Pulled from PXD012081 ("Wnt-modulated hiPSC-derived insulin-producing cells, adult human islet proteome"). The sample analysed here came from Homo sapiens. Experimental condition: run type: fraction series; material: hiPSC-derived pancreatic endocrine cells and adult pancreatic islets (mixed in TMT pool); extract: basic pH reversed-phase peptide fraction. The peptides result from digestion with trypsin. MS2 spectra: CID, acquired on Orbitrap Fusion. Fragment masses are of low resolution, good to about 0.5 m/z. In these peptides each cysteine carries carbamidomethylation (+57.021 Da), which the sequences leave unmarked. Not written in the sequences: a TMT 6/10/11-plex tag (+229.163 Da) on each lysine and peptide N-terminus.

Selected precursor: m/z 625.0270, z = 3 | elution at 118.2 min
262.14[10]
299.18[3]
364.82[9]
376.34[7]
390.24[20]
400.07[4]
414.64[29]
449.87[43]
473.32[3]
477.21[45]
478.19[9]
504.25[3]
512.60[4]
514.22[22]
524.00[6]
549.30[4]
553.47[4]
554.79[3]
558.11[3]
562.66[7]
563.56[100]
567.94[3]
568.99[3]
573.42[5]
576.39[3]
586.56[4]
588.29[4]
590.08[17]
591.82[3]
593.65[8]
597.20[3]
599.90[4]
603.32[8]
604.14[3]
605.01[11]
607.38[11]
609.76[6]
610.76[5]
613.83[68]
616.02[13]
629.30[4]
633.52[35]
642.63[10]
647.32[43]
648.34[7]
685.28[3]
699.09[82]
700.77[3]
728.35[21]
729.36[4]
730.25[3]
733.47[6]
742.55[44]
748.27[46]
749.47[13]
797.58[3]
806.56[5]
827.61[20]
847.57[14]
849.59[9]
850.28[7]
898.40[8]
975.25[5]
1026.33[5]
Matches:
- ISQAVVAQVTGISQSR (high, 99%)
Modified residues: only the fixed ones
Calculated monoisotopic mass: 1872.0632 Da
Mass error: -2.1 ppm
Intensity explained: 76%
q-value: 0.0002
Organism: Homo sapiens
Order taken from the database: I1-V5, S15-R16
Interpreted peaks: y2 (262.14); b5(2+) (364.82); y3 (390.24); b7(2+) (449.87); y4 (477.21); y4 M+1 (478.19); b8(2+) (514.22); y10(2+) (524.00); b9(2+) (563.56); y5 (590.08); b10-18(2+) (605.01); b10(2+) (613.83); b11-18(2+) (633.52); b11(2+) (642.63); y6 (647.32); y6 M+1 (648.34); b12(2+) (699.09); b5 (728.35); b5 M+1 (729.36); b13(2+) (742.55); y7 (748.27); b14(2+) (806.56); b6 (827.61); y8 (847.57); b7 (898.40)